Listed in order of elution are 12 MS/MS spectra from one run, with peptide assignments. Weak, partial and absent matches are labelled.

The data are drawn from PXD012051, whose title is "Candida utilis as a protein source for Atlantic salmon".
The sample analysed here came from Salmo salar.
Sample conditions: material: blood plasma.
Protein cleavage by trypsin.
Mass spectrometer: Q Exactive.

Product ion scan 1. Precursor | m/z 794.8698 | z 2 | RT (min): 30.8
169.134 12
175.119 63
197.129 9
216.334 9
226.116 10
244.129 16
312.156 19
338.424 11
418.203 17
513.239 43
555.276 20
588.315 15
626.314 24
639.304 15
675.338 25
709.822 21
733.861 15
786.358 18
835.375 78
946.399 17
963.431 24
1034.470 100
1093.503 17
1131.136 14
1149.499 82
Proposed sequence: (+26)-LGDKDAQC(cam)SGLQDR
Certainty: high, 90%
Mods: an acetaldehyde adduct on the N-terminus and carbamidomethylation on C8; Theoretical neutral mass: 1587.7311 Da; Species: Salmo salar
Marked peaks: 175.119 y1+ +R, 418.203 y3+ +QD, 588.315 y5+ +GL, 675.338 y6+ +S, 835.375 y7+ +C(cam), 963.431 y8+ +Q, 1034.470 y9+ +A, 1149.499 y10+ +D, 639.304 y11++ +K, 197.129 b2+ +(+26)-LG, 312.156 b3+ +D, 555.276 b5+ +KD, 626.314 b6+ +A, 946.399 y8-NH3+, 169.134 a2+, 786.358 parent-NH3++, 244.129 int. DK

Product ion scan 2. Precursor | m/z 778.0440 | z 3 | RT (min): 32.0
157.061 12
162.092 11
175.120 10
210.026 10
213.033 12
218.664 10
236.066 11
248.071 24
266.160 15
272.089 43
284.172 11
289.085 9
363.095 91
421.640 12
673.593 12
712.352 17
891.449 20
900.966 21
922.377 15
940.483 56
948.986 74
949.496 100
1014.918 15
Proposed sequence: SC(cam)DAPPQVNHATIVQHYQHK as its M+2 isotope
Certainty: moderate, 80%
Runners-up: SC(cam)DAPPQVN(deam)HATIVQHYQHK as its M+1 isotope (very low, 5%)
The 1 Da shift has two readings: isotope or deamidation.
Species: Salmo salar
Marked peaks (first sequence): 284.172 y2+ +HK, 712.352 y5+ +HYQ, 948.986 y16++, 248.071 b2+ +SC(cam), 363.095 b3+ +D, 266.160 y2-H2O+, 891.449 y15-H2O++, 940.483 y16-NH3++, 949.496 y16++ isotope

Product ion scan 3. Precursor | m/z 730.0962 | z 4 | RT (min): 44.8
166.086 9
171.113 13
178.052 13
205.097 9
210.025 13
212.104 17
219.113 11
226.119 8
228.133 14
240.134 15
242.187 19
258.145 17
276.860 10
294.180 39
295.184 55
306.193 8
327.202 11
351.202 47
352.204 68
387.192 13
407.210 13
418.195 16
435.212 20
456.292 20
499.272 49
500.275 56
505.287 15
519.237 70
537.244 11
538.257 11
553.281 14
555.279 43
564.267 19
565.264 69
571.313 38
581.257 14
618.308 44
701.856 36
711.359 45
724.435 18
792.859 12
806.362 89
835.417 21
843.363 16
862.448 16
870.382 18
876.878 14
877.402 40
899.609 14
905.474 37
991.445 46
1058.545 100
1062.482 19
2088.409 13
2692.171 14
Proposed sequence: LKGLATEGKDHC(cam)HGWYANAGMVNEEK as its M+2 isotope
Certainty: high, 90%
Mods: carbamidomethylation on C12; Theoretical neutral mass: 2914.3490 Da; Species: Salmo salar
Marked peaks: 519.237 y4+, 618.308 y5+ +V, 806.362 y7+ +GM, 877.402 y8+ +A, 991.445 y9+ +N, 1062.482 y10+ +A, 242.187 b2+ +LK, 564.267 b15+++, 258.145 y2-H2O+, 387.192 y3-H2O+

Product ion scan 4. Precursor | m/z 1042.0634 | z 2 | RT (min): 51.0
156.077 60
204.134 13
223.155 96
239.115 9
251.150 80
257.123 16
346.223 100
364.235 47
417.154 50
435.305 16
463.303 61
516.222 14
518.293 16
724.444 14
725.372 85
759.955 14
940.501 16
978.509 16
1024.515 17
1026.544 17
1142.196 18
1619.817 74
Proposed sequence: HILVPFSHKGEYGVTNVGK as its M+1 isotope
Certainty: high, 90%
Mods: none; Theoretical neutral mass: 2081.1058 Da
Marked peaks: 204.134 y2+ +GK, 518.293 y5+ +TNV, 1619.817 y15+, 251.150 b2+ +HI, 364.235 b3+ +L, 463.303 b4+ +V, 346.223 b3-H2O+, 223.155 a2+, 435.305 a4+

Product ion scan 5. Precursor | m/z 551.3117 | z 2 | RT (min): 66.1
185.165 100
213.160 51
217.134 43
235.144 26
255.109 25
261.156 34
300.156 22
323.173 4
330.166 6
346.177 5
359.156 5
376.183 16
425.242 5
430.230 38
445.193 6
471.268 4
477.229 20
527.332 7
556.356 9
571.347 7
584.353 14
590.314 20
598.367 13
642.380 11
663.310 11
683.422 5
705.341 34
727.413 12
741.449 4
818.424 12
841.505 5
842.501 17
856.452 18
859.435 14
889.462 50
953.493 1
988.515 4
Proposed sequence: LVAIDLTN(deam)NK
Certainty: high, 90%
Runners-up: LVAIDLTNN(deam)K (very low, 10%)
Positional isomers that this scan does not fully resolve.
Mods: deamidation on N8; Theoretical neutral mass: 1100.6077 Da
Marked peaks (first sequence): 261.156 y2+ +NK, 376.183 y3+ +N(deam), 477.229 y4+ +T, 590.314 y5+ +L, 705.341 y6+ +D, 818.424 y7+ +I, 889.462 y8+ +A, 213.160 b2+ +LV, 359.156 y3-NH3+, 185.165 a2+, 300.156 int. AID, 330.166 int. DLT, 445.193 int. DLTN(deam)

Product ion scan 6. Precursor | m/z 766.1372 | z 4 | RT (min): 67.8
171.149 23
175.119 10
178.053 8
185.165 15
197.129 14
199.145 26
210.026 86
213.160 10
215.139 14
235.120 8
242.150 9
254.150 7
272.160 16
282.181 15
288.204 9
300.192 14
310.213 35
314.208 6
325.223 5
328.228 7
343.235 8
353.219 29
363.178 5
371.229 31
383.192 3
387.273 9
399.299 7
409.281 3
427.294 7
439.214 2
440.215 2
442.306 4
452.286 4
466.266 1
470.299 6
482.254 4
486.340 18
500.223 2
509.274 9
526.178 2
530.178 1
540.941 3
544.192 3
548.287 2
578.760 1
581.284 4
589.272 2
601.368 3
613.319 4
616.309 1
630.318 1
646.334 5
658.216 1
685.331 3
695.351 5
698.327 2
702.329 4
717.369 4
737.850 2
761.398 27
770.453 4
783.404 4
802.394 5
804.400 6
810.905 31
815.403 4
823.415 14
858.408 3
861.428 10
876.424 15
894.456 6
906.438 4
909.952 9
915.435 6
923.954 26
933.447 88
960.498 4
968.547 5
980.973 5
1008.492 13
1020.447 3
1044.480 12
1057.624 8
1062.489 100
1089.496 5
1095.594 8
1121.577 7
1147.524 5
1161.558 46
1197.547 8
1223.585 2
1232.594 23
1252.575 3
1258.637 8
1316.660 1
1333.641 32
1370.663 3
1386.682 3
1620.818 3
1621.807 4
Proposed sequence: LTLVLQTDDTNPEPHQHLGFSAHYQAK as its M+1 isotope
Certainty: high, 90%
Runners-up: LTLVLQTDDTN(deam)PEPHQHLGFSAHYQAK (very low, 5%)
The 1 Da shift has two readings: isotope or deamidation.
Mods: none; Theoretical neutral mass: 3059.5101 Da
Marked peaks (first sequence): 509.274 y4+, 646.334 y5+ +H, 717.369 y6+ +A, 804.400 y7+ +S, 1008.492 y9+ +GF, 1121.577 y10+ +L, 1258.637 y11+ +H, 1386.682 y12+ +Q, 1620.818 y14+ +PH, 810.905 y14++, 540.941 y14+++, 923.954 y16++ +PE, 616.309 y16+++, 980.973 y17++ +N, 215.139 b2+ +LT, 328.228 b3+ +L, 427.294 b4+ +V, 685.331 y12-NH3++, 802.394 y14-NH3++, 915.435 y16-NH3++, 1252.575 y22-NH3++, 197.129 b2-H2O+, 310.213 b3-H2O+, 409.281 b4-H2O+, 399.299 a4+, 314.208 int. TLV, 363.178 int. PHQ, 500.223 int. AHYQ, 589.272 int. PEPHQ, 613.319 int. PHQHL

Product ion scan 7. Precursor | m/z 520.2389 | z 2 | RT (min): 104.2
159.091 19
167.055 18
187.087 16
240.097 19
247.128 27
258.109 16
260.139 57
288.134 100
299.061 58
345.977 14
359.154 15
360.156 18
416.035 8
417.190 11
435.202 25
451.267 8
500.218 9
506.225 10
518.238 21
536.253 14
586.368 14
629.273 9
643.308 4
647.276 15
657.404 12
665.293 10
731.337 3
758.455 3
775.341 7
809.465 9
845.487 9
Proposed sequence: TWFTEQLD
Certainty: very high, 99%
Mods: none; Theoretical neutral mass: 1038.4658 Da
Marked peaks: 247.128 y2+ +LD, 288.134 b2+ +TW, 435.202 b3+ +F, 536.253 b4+ +T, 665.293 b5+ +E, 417.190 b3-H2O+, 518.238 b4-H2O+, 647.276 b5-H2O+, 775.341 b6-H2O+, 260.139 a2+, 240.097 int. EQ-H2O, 258.109 int. EQ, 359.154 int. TEQ, 506.225 int. FTEQ, 159.091 imm(W)

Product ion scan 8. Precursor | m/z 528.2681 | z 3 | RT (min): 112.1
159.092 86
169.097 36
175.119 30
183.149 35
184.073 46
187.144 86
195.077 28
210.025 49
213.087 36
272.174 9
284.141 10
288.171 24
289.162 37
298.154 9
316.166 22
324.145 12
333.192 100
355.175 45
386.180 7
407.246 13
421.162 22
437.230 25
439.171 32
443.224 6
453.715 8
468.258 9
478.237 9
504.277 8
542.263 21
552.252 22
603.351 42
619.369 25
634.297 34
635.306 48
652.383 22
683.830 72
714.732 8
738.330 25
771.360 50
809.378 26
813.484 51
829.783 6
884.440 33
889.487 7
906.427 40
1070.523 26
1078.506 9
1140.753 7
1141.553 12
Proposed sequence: ETLPAWLHWDWK as its M+1 isotope
Certainty: very high, 99%
Mods: none; Theoretical neutral mass: 1580.7776 Da; Species: Salmo salar
Marked peaks: 333.192 y2+ +WK, 634.297 y4+ +WD, 771.360 y5+ +H, 386.180 y5++, 884.440 y6+ +L, 1070.523 y7+ +W, 1141.553 y8+ +A, 316.166 y2-NH3+, 213.087 b2-H2O+, 355.175 int. PAW, 437.230 int. WLH, 439.171 int. HWD, 468.258 int. LPAW, 552.252 int. LHWD, 159.092 imm(W), 635.306 y4+ isotope

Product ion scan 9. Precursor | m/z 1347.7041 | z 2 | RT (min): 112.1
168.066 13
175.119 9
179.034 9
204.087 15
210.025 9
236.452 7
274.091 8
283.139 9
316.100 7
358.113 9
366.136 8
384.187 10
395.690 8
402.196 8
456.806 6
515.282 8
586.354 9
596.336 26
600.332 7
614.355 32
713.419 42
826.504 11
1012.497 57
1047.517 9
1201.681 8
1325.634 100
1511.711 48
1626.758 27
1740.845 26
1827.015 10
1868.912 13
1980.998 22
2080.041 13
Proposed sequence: ITGDKVVLQLDSVPTDQFVC(cam)VGFR as its M+1 isotope
Certainty: high, 90%
Mods: carbamidomethylation on C20; Theoretical neutral mass: 2692.3894 Da; Species: Salmo salar
Marked peaks: 175.119 y1+ +R, 1012.497 y8+, 1325.634 y11+ +PTD, 1511.711 y13+ +SV, 1626.758 y14+ +D, 1980.998 y17+ +LQL, 2080.041 y18+ +V, 515.282 b5+, 614.355 b6+ +V, 713.419 b7+ +V, 826.504 b8+ +L, 596.336 b6-H2O+, 586.354 a6+, 402.196 int. TGDK

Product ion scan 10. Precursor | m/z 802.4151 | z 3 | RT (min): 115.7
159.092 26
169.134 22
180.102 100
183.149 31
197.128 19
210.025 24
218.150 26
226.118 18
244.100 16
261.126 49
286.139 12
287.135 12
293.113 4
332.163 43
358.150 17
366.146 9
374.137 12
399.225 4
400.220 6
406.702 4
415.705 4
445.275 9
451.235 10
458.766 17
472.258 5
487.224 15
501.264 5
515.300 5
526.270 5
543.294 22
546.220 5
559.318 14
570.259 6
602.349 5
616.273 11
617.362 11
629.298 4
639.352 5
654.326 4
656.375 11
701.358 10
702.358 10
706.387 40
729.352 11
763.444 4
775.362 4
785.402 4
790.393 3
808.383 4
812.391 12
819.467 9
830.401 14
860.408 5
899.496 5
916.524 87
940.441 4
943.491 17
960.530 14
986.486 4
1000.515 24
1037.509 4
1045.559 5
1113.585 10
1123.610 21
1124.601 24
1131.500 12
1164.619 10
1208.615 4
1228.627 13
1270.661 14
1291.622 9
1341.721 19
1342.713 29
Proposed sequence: KNPEM(ox)ITIGIDMEPIFNAINK as its M+1 isotope
Certainty: high, 95%
Mods: oxidation on M5; Theoretical neutral mass: 2403.2178 Da; Species: Salmo salar
Marked peaks: 445.275 y4+, 559.318 y5+ +N, 706.387 y6+ +F, 819.467 y7+ +I, 916.524 y8+ +P, 458.766 y8++, 1045.559 y9+ +E, 1291.622 y11+ +DM, 616.273 b5+, 729.352 b6+ +I, 830.401 b7+ +T, 415.705 b7++, 943.491 b8+ +I, 472.258 b8++, 1000.515 b9+ +G, 1113.585 b10+ +I, 1228.627 b11+ +D, 899.496 y8-NH3+, 226.118 b2-NH3+, 451.235 b4-H2O+, 812.391 b7-H2O+, 406.702 b7-H2O++, 1164.619 b11-CH4SO+, 701.358 a6+, 286.139 int. GID, 374.137 int. PEM(ox), 487.224 int. PEM(ox)I, 543.294 int. PIFNA, 656.375 int. PIFNAI, 702.358 a6+ isotope

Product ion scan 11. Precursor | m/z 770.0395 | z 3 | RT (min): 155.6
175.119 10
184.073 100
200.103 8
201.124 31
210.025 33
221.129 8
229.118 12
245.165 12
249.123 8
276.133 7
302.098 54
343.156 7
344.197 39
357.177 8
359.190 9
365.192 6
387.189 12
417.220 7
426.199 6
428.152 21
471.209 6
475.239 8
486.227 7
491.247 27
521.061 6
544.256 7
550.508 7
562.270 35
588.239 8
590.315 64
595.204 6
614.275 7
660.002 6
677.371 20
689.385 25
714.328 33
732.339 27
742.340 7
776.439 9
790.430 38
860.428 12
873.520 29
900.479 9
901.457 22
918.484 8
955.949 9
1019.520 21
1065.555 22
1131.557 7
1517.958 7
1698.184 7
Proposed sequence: ADDLQAQMEQLFQTVVDQTK
Certainty: high, 90%
Mods: none; Theoretical neutral mass: 2307.1053 Da; Species: Salmo salar
Marked peaks: 491.247 y4+, 590.315 y5+ +V, 689.385 y6+ +V, 790.430 y7+ +T, 918.484 y8+ +Q, 1065.555 y9+ +F, 302.098 b3+ +ADD, 614.275 b6+ +LQA, 742.340 b7+ +Q, 359.190 y3-NH3+, 900.479 y8-H2O+, 901.457 y8-NH3+, 357.177 int. DLQ

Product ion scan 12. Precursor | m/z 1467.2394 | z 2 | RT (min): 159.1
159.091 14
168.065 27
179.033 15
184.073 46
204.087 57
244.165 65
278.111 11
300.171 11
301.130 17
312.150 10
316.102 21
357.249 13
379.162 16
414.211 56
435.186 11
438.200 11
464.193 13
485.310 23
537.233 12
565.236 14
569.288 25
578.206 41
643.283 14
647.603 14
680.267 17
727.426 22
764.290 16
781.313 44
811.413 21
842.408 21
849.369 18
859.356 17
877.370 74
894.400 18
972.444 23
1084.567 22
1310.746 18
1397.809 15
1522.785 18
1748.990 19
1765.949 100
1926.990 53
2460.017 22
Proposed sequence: TDTYNWLLC(cam)PTGEALIEEVELQLPK as its M+1 isotope
Certainty: high, 90%
Mods: carbamidomethylation on C9; Theoretical neutral mass: 2931.4576 Da; Species: Salmo salar
Marked peaks: 244.165 y2+ +PK, 357.249 y3+ +L, 485.310 y4+ +Q, 727.426 y6+ +EL, 1084.567 y9+ +EEV, 1310.746 y11+ +LI, 1765.949 y16+, 781.313 b6+, 894.400 b7+ +L, 578.206 b5-NH3+, 764.290 b6-NH3+, 877.370 b7-NH3+, 278.111 int. YN, 300.171 int. WL, 301.130 int. NW, 379.162 int. TYN, 414.211 int. NWL, 464.193 int. YNW, 565.236 int. TYNW, 569.288 int. PTGEAL, 159.091 imm(W)